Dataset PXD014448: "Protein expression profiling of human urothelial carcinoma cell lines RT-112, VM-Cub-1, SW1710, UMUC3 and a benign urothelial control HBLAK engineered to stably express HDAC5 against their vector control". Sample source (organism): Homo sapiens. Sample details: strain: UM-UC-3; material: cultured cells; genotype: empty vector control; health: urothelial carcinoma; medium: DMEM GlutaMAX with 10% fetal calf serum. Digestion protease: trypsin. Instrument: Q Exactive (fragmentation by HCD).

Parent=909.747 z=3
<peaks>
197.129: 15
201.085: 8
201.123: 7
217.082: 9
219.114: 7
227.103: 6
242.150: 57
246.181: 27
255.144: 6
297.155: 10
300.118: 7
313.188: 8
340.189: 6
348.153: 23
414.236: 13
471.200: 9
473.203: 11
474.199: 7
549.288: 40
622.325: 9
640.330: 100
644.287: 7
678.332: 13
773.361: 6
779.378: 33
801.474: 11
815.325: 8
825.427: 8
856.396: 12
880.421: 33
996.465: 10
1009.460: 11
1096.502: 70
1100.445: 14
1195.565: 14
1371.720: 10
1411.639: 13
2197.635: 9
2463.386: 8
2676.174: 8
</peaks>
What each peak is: internal AE = 201.085; internal LS = 201.123; internal SE = 217.082; b3 = 242.150; y2 = 246.181; b4 = 313.188; y5 = 549.288; b7 = 644.287; y6 = 678.332; y7 = 779.378; y8 = 880.421; y9 = 1009.460; y10 = 1096.502; y11 = 1195.565; y13 = 1411.639
Likeliest peptide: GLAAEDSGGDSKDLSEVSETTESTDVK, probability 0.90
Matched intensity: 51% | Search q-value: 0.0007 | Neutral mass: 2726.219 Da | Order not shown by the fragments: G1-A3, E5-S7, G8-L14, S15-E16, S23-D25, V26-K27